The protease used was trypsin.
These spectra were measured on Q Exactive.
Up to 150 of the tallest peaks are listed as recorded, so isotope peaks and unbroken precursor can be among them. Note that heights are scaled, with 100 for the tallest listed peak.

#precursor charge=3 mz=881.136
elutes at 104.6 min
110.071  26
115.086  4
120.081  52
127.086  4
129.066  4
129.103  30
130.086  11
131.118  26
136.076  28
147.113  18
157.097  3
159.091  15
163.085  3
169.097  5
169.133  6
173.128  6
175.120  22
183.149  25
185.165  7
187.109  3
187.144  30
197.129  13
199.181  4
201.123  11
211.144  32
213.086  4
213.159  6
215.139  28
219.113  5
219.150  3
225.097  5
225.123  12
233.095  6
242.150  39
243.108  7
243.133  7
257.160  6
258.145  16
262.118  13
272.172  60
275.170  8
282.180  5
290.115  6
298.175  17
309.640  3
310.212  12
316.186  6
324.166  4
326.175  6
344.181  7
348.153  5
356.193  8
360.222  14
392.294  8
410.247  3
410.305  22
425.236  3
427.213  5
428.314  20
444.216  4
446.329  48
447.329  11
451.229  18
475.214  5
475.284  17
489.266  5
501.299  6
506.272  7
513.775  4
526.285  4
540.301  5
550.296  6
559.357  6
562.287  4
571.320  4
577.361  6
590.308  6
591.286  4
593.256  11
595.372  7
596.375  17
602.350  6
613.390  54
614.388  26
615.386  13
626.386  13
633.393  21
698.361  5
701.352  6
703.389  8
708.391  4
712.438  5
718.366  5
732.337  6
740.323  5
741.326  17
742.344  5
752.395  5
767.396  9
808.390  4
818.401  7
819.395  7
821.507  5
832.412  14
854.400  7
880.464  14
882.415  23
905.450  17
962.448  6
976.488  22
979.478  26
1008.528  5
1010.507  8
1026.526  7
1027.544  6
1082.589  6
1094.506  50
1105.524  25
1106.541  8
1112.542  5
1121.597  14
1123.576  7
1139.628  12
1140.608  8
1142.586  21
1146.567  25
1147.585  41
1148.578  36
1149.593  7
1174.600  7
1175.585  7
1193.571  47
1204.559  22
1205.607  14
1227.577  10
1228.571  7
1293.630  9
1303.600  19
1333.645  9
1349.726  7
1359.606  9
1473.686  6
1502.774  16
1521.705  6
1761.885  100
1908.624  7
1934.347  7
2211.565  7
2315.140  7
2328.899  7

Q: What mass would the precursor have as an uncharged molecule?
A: (m/z − 1.00728) × 3 = 2640.386 Da.

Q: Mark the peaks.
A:
147.113: y1 +K
275.170: y2 +Q
475.284: y4 +TV
590.308: y5 +D
718.366: y6 +Q
832.412: y7 +N
979.478: y8 +F
1094.506: y9 +D
1193.571: y10 +V
1502.774: y13 +PLV
242.150: b2 +LQ
356.193: b3 +N
1026.526: b9
513.775: b9(2+)
1139.628: b10 +L
1349.726: b12 +PL
129.103: y1-H2O
130.086: y1-NH3
257.160: y2-H2O
258.145: y2-NH3
701.352: y6-NH3
962.448: y8-NH3
225.123: b2-NH3
1008.528: b9-H2O
1121.597: b10-H2O
298.175: internal SLP
310.212: internal PLV
324.166: internal SVH
110.071: imm H
120.081: imm F

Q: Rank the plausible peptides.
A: LQNFISVHSLPLVVDFNQDTVQK
Conf.: very strong